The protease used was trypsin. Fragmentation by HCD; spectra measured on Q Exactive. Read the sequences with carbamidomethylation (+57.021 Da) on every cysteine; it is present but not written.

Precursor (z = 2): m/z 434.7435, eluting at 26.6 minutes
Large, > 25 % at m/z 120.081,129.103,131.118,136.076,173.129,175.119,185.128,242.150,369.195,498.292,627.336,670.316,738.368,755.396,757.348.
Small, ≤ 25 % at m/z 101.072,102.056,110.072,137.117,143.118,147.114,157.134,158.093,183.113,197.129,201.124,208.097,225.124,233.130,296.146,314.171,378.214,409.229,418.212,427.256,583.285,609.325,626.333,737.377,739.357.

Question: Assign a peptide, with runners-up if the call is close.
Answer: LQEALER[+10.0083]
Chance of being right: 0.99

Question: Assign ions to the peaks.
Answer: imm(Q) at 101.072; imm(E) at 102.056; y1 at 185.128; b2-NH3 at 225.124; b2 at 242.150; y2 at 314.171; y6-H2O++ at 369.195; y3 at 427.256; y4 at 498.292; y5-H2O at 609.325; y5 at 627.336; y6-NH3 at 738.368; y6 at 755.396

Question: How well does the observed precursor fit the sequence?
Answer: Calculated m/z: 434.7418; error: +4.0 ppm.

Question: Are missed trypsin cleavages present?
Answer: No.

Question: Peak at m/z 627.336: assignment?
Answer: The annotation at m/z 627.336 is y5, which stands for the last 5 residues (EALER), charge 1+.